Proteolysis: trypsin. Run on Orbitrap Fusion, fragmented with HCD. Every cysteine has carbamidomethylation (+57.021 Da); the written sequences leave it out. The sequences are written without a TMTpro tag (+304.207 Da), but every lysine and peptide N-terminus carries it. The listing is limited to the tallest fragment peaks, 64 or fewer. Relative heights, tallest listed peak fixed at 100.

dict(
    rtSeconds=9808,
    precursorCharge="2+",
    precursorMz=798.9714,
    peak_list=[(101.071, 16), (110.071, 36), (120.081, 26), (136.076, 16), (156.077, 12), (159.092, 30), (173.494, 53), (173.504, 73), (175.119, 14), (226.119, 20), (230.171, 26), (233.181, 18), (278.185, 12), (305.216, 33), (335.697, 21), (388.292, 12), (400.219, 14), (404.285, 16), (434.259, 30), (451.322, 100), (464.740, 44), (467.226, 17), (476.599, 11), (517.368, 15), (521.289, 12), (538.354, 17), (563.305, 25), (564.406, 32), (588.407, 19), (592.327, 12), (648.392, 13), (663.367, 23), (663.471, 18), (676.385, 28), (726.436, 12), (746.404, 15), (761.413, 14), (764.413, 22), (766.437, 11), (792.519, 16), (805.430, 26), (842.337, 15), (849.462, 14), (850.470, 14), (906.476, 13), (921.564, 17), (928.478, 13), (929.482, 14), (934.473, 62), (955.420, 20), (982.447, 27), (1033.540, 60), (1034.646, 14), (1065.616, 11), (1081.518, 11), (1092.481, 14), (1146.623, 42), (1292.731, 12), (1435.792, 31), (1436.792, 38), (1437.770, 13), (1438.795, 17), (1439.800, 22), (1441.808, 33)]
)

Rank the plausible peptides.
EELEEVIK [high]

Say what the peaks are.
305.216 (tag ion); 434.259 (b1); 451.322 (y1); 563.305 (b2); 564.406 (y2); 648.392 (a3); 663.471 (y3); 676.385 (b3); 792.519 (y4); 805.430 (b4); 906.476 (a5); 921.564 (y5); 934.473 (b5); 1033.540 (b6); 1034.646 (y6); 1146.623 (b7)

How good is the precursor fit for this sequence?
Calculated m/z: 798.9706; error: +0.9 ppm.

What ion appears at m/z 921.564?
That peak, m/z 921.564, is y5: the last 5 residues (EEVIK), charge 1+.

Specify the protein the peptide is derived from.
Proteasome subunit alpha type-5 (Psma5, Q9Z2U1), residues 232 to 239 (not unique: other genes encoding it, 1).